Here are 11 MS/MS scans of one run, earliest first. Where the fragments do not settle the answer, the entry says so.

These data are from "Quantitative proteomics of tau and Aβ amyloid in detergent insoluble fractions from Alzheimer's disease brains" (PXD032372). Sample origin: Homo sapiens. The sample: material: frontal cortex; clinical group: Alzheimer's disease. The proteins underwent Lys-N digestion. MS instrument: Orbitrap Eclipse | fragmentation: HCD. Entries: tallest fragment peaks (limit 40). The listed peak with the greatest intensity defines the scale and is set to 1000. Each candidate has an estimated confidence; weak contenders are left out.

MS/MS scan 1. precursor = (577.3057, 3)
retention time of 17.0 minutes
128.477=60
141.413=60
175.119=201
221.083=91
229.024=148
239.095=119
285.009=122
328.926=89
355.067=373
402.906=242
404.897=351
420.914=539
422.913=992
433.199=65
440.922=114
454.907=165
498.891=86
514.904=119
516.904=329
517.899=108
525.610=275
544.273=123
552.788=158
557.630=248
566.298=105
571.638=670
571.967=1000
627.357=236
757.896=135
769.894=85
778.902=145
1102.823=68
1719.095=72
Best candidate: no peptide assigned
Measured neutral mass: 1728.895 Da

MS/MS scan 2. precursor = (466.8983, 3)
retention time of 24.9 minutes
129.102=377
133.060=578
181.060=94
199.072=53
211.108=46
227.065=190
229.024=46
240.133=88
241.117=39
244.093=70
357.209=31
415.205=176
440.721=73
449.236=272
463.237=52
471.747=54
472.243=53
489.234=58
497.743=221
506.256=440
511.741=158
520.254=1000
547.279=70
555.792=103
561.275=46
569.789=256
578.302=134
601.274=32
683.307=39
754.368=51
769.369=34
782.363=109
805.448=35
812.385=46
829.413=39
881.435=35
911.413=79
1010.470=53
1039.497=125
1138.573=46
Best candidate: no reliable match
Measured neutral mass: 1397.673 Da

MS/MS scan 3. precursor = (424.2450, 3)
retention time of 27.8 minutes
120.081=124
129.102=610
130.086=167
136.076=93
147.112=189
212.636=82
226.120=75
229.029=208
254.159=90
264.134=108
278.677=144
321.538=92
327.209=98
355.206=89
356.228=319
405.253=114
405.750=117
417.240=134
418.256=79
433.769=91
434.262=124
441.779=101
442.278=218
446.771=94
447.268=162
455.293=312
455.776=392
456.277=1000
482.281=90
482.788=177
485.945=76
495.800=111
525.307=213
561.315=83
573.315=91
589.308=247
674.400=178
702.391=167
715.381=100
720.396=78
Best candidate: none found
Measured neutral mass: 1269.713 Da

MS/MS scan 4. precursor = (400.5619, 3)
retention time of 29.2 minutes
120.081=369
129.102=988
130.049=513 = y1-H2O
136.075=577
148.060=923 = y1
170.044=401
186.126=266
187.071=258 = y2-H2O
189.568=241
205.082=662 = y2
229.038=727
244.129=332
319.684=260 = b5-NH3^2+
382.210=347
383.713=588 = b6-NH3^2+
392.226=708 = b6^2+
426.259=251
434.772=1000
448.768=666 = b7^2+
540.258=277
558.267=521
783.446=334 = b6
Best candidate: KLREQQLVGE
Confidence: good, 90%
PTMs: none
Calculated monoisotopic mass: 1198.6670 Da
Protein: Dystroglycan 1 (DAG1, Q14118)
Protein positions: 539-548
Measured neutral mass: 1198.664 Da
Order not fixed by the main ion series: K1-Q6

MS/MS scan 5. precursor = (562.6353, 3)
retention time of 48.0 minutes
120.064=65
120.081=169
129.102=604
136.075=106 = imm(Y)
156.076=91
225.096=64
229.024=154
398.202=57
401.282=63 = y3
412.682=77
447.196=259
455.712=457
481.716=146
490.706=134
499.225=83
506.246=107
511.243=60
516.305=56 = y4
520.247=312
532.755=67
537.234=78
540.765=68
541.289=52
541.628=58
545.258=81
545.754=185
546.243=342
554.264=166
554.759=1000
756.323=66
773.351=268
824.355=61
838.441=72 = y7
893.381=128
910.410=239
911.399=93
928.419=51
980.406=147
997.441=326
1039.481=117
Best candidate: KYSELVQNHADLLR
Confidence: tentative, 55%
Lower-ranked matches: something unlisted, tentative, 45%
Measured neutral mass: 1684.884 Da

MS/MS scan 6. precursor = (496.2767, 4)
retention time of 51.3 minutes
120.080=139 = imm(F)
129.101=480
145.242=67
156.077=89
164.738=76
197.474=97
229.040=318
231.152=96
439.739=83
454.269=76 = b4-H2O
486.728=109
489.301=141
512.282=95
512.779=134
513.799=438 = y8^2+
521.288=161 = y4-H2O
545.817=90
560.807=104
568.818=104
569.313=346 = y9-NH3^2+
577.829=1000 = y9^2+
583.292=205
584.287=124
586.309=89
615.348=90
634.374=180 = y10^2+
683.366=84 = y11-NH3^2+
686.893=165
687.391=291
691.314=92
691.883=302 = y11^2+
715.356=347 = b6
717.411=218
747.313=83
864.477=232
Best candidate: KIETQDIQALRFHRNL
Confidence: good, 90%
PTMs: none
Calculated monoisotopic mass: 1981.0857 Da
Protein: NAD-dependent malic enzyme, mitochondrial (ME2, P23368)
Protein positions: 57-72
Measured neutral mass: 1981.078 Da
Order not fixed by the main ion series: K1-Q5, A9-L16

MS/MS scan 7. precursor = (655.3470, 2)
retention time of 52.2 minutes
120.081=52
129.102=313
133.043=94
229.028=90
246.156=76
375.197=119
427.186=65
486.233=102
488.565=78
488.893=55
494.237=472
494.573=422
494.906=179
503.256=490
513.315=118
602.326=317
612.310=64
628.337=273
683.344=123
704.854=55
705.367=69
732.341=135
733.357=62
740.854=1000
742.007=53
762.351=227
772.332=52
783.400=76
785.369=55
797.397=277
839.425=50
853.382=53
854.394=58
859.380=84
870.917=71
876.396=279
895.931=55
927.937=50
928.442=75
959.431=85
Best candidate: none found
Measured neutral mass: 1308.679 Da
A peptide near this m/z would explain some peaks: KRIDDGHRLC(cam)NDLM(ox)NC(cam)VQERA (4+, m/z 654.81): y2 (246.156), y3 (375.197), y4 (503.256), b4 (513.315), y5 (602.326), b5 (628.337), y6 (762.351), y7 (876.396)

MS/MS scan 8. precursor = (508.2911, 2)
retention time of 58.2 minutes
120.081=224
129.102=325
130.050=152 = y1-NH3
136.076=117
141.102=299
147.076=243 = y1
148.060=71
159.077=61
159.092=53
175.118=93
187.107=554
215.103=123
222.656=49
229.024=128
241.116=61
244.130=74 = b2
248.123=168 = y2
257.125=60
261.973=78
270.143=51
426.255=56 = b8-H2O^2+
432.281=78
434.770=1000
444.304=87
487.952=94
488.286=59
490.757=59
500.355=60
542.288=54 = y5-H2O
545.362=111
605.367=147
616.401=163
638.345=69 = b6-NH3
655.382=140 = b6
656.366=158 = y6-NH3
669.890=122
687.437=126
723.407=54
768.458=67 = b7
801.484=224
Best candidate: KDVIQALTQ
Confidence: good, 90%
PTMs: none
Calculated monoisotopic mass: 1014.5710 Da
Protein: AP-3 complex subunit beta-2 (AP3B2, Q13367)
Protein positions: 1074-1082
Measured neutral mass: 1014.568 Da
Order not fixed by the main ion series: K1-D2, V3-A6

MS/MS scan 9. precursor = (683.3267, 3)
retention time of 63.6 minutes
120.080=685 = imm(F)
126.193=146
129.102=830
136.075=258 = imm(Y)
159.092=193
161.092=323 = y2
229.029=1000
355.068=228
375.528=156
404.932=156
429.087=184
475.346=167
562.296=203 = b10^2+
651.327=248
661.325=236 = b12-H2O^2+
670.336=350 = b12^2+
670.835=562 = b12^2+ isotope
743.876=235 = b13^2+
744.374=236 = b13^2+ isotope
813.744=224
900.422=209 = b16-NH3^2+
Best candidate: KRLYGSEAFATDFQDSAAA
Confidence: tentative, 60%
Lower-ranked matches: something unlisted, tentative, 40%
Measured neutral mass: 2046.958 Da

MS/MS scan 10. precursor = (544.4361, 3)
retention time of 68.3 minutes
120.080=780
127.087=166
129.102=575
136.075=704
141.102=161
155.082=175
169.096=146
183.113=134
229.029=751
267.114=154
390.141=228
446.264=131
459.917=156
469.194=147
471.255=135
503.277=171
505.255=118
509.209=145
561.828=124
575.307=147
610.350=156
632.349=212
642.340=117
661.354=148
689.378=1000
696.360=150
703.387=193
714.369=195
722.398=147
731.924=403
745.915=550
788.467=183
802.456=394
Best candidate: no confident match
Measured neutral mass: 1630.286 Da

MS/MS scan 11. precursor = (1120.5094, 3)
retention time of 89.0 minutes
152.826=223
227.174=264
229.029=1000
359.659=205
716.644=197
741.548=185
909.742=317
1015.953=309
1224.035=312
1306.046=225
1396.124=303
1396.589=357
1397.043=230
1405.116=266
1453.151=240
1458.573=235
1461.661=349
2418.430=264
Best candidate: unassigned
Measured neutral mass: 3358.506 Da